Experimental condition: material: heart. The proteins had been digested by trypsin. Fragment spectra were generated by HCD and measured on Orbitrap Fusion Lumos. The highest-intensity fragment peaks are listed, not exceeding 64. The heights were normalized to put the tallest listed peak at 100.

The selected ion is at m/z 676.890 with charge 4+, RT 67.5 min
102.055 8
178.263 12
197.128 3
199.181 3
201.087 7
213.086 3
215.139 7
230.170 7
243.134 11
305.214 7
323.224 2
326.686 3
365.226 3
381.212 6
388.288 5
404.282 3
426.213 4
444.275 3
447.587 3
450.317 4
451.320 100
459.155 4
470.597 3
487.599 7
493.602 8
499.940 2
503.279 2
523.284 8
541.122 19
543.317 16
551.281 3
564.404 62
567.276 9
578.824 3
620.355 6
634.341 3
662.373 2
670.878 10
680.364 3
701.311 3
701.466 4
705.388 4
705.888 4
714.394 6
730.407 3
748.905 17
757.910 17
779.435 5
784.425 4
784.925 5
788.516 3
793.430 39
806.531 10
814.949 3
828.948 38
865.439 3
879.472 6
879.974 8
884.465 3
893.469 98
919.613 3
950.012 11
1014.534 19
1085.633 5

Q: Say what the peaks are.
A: {"y1 +K[+304.2071]": 451.320, "y2 +L": 564.404, "y4 +EL": 806.531, "y5 +L": 919.613, "b1 +[+304.2071]-V": 404.282, "b7": 1085.633, "b7²⁺": 543.317, "b9²⁺ +PG": 620.355, "b10²⁺ +T": 670.878, "b11²⁺ +S": 714.394, "b12²⁺ +S": 757.910, "b13²⁺ +A": 793.430, "b14²⁺ +A": 828.948, "b15²⁺ +E": 893.469, "b16²⁺ +L": 950.012, "b17²⁺ +E": 1014.534, "y4-H2O": 788.516, "b11-H2O²⁺": 705.388, "b11-NH3²⁺": 705.888, "b12-H2O²⁺": 748.905, "b13-H2O²⁺": 784.425, "b15-H2O²⁺": 884.465, "int. AE": 201.087, "int. EL-CO": 215.139, "int. EL": 243.134, "Imm-E": 102.055, "whole tag": 305.214, "b13-H2O²⁺ isotope": 784.925}

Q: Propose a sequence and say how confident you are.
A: [+304.2071]-VVERPAEPGTSSAAELELLK[+304.2071]
Conf.: secure, 99%

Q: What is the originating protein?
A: Xaa-Arg dipeptidase (Pm20d2, A3KG59), residues 4 to 23.